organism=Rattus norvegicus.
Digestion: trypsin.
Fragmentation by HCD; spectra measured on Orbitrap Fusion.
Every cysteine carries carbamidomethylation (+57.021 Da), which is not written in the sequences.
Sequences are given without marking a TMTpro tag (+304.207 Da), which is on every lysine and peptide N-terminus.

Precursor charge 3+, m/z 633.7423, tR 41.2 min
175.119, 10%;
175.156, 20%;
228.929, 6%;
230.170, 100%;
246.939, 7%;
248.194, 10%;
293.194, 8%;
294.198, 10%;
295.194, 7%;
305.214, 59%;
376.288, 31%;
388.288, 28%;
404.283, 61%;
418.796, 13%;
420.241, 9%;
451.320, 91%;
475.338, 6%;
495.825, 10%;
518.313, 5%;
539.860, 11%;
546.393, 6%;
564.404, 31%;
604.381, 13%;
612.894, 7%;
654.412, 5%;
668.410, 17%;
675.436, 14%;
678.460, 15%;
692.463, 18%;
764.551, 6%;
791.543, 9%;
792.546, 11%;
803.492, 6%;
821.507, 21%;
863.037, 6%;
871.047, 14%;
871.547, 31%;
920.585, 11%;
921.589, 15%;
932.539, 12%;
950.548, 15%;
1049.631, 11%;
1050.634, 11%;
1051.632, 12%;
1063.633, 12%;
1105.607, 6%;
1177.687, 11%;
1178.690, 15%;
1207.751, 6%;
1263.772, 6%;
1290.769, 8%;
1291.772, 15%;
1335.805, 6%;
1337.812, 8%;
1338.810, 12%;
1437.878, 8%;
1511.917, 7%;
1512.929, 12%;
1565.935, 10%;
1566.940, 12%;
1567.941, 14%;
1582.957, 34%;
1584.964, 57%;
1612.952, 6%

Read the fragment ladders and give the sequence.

At charge 3+, a precursor m/z of 633.7423 gives a neutral mass of 1898.205 Da.

y series, reading in from the C-terminus, initial value water plus a proton (19.018):
y1 451.320: +432.302 = K(+304.21)
y2 564.404: +113.084 = L/I
y3 692.463: +128.059 = Q
y4 821.507: +129.044 = E
y5 950.548: +129.041 = E
y6 1063.633: +113.085 = L/I
Intact peptide (MH+) less the final y ion: 835.58 = a gap that fits K(+304.21) + V, after taking off the terminal +304.21 (order open)

The b-ion series, read from the N-terminus, with a start of 1.007 (one proton):
b1 404.283: +403.276 = V with the terminal +304.21
b? 1207.751: +803.468 = a gap (residues unknown)
b? 1335.805: +128.054 = Q
End of the b ladder to MH+ - H2O: 545.40 = a gap that fits K(+304.21) + L/I (order open)

From b 404.283, y 1063.633 and the neutral mass: 432.30 = K(+304.21)

Calculated mass 1898.202 Da; matched peptide VKLEEQLK. The masses do not tell L from I, so that choice is not read from the ladders.

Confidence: almost certain, 99%
Fragment annotation:
y1: 451.320
b1: 404.283
tag ion: 305.214
y2: 564.404
a1: 376.288
y4: 821.507
y3: 692.463
b6 2+: 668.410
y5: 950.548
y3-NH3: 675.436
b5 2+: 604.381
b2 2+: 418.796
y6: 1063.633
y5-H2O: 932.539
b4 2+: 539.860
b3 2+: 475.338
y2-H2O: 546.393
b6: 1335.805
y4-H2O: 803.492
b5: 1207.751